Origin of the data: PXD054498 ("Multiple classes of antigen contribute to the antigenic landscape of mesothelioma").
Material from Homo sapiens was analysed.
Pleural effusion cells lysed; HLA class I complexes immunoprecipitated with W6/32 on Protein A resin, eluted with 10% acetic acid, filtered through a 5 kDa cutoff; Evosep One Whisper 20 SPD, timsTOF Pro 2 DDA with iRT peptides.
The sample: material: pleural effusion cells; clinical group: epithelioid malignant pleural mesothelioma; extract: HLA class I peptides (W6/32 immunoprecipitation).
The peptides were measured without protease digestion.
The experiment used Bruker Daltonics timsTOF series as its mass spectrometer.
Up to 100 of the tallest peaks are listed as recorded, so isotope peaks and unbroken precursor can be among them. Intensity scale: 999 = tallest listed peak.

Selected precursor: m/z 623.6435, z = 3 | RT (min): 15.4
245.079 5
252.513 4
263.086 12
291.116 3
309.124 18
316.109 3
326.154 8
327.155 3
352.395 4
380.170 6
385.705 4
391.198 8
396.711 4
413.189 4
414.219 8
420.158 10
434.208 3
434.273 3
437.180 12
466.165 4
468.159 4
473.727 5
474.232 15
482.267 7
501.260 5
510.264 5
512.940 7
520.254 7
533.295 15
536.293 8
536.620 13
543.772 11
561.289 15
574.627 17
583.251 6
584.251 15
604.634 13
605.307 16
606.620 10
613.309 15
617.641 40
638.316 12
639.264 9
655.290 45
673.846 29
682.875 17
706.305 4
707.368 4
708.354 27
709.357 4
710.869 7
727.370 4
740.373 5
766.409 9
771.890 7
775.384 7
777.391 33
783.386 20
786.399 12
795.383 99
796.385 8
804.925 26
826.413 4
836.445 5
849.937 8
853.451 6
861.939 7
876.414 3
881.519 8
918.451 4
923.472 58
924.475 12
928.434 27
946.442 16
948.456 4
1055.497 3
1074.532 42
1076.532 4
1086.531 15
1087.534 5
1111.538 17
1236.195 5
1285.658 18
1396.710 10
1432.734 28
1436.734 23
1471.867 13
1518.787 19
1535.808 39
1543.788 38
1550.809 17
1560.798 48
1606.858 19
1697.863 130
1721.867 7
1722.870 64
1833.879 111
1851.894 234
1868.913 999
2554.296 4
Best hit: GNHQFAKYKSFKVADE (almost certain)
Formula: C85H125N23O25; Theoretical neutral mass: 1867.9217 Da; Precursor error: -7.0 ppm; Intensity explained: 69%; Organism: Homo sapiens
Ions assigned: y2-H2O = 245.079; y2 = 263.086; b3-H2O = 291.116; b3 = 309.124; y3-H2O = 316.109; internal NHQ = 380.170; internal HQF = 413.189; b4-NH3 = 420.158; b4 = 437.180; b8²⁺ = 473.727; internal FAKY = 510.264; y9²⁺ = 543.772; y5 = 561.289; b5 = 584.251; y15³⁺ = 604.634; precursor-H2O³⁺ = 617.641; b6 = 655.290; y6 = 708.354; y6 isotope = 709.357; y13-H2O²⁺ = 771.890; y7-H2O = 777.391; b7 = 783.386; y7 = 795.383; y7 isotope = 796.385; a8 = 918.451; y8 = 923.472; y8 isotope = 924.475; b8-H2O = 928.434; b8 = 946.442; b9 = 1074.532; y9 = 1086.531; y9 isotope = 1087.534; y11 = 1285.658; y12 = 1432.734; b12 = 1436.734; b13-NH3 = 1518.787; b13 = 1535.808; y13-NH3 = 1543.788; y13 = 1560.798; b14 = 1606.858; y14 = 1697.863; b15 = 1721.867; precursor = 1868.913